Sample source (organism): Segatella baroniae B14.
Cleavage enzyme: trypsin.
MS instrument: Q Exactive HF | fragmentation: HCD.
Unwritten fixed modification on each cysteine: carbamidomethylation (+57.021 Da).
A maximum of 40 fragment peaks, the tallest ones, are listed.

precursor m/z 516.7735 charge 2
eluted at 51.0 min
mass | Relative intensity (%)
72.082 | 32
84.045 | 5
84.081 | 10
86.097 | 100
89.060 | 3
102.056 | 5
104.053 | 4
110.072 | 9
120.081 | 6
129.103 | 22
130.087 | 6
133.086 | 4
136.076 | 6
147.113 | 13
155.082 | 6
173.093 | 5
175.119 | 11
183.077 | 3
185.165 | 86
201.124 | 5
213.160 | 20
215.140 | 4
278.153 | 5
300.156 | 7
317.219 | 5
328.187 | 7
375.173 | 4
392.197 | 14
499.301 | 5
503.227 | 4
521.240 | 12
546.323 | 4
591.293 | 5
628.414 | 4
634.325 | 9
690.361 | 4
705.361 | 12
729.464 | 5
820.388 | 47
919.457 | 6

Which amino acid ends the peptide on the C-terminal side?
The residue is lysine (K).

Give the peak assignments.
147.113: y1
278.153: y2
392.197: y3
521.240: y4
634.325: y5
705.361: y6
820.388: y7
919.457: y8
213.160: b2
328.187: b3
129.103: y1-H2O
130.087: y1-NH3
375.173: y3-NH3
503.227: y4-H2O
185.165: a2
300.156: int(DAI)
72.082: immonium V
84.045: immonium E-H2O
84.081: immonium K-NH3
86.097: immonium L/I
102.056: immonium E
104.053: immonium M

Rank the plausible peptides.
* LVDAIENMK [99%]

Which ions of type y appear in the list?
y1, y2, y3, y4, y5, y6, y7 and y8.

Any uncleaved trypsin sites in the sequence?
It has none.

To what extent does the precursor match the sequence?
Against the calculated m/z of 516.7733, the error is +0.3 ppm.